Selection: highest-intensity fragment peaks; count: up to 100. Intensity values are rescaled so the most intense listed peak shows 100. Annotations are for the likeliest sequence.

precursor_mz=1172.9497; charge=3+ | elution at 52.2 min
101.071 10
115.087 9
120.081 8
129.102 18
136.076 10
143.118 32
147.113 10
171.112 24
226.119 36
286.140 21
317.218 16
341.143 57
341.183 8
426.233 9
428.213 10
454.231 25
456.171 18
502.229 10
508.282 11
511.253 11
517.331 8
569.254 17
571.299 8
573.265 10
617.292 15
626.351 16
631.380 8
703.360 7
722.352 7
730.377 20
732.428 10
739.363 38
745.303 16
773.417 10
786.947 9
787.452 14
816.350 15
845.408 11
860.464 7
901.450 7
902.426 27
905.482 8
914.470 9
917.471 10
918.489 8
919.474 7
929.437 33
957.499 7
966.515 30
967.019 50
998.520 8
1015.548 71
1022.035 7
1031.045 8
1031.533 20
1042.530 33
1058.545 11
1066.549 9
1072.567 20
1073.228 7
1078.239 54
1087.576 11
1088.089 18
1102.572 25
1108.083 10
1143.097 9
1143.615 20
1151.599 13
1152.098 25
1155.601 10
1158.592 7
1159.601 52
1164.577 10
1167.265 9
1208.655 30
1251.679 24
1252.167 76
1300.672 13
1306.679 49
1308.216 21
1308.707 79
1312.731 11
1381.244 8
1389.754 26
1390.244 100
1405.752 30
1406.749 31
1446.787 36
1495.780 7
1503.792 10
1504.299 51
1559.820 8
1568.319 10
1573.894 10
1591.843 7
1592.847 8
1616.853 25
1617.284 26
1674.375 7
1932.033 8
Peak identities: 147.113 -> y1; 317.218 -> y3; 517.331 -> y5; 631.380 -> y6; 732.428 -> y7; 918.489 -> y8; 1015.548 -> y9; 508.282 -> y9++; 1102.572 -> y10; 1159.601 -> y11; 1306.679 -> y12; 1405.752 -> y13; 1591.843 -> y15; 860.464 -> y16++; 1932.033 -> y18; 966.515 -> y18++; 1031.045 -> y19++; 1087.576 -> y20++; 1151.599 -> y21++; 1251.679 -> y23++; 1308.216 -> y24++; 1389.754 -> y25++; 1503.792 -> y27++; 171.112 -> b2; 286.140 -> b3; 511.253 -> b5; 739.363 -> b7; 902.426 -> b8; 129.102 -> y1-H2O; 998.520 -> y9-NH3; 571.299 -> y11-H2O++; 957.499 -> y18-H2O++; 1022.035 -> y19-H2O++; 1143.097 -> y21-NH3++; 1381.244 -> y25-NH3++; 143.118 -> a2; 1167.265 -> precursor-NH3+++; 341.143 -> int(DPQ); 341.183 -> int(PDK); 428.213 -> int(PDKS); 454.231 -> int(LDPQ); 456.171 -> int(DPQD); 617.292 -> int(PQDLY); 626.351 -> int(PDKSVV); 730.377 -> int(PQDLYL); 101.071 -> Imm-Q; 120.081 -> Imm-F; 136.076 -> Imm-Y; 967.019 -> y18++ isotope; 1152.098 -> y21++ isotope; 1406.749 -> y13 isotope; 1592.847 -> y15 isotope
ID: GLDPQDLYLSLQLEPDKSVVFGSPWTNSLGIK
Certainty: 99%
Other possibilities: none
Mods: none; Monoisotopic mass: 3515.8188 Da; Error: +2.4 ppm; Matched intensity: 51%; Bonds covered: 23 of 31; Protein's organism: Akkermansia muciniphila

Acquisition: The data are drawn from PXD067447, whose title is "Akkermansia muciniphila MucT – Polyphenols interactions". The biological source of the sample is Akkermansia muciniphila ATCC BAA-835. The study examines how the gut bacterium Akkermansia muciniphila MucT adapts at the proteome level to dietary proanthocyanidins, with attention to iron acquisition and xenosiderophore uptake. Cultures were grown in basal medium with cranberry PACs, grape skin PACs, urolithin A or a vehicle control, in triplicate, and harvested after 12 and 21 hours. Digestion was done with trypsin. Instrument used: Orbitrap Exploris 480. Fragmentation used: HCD.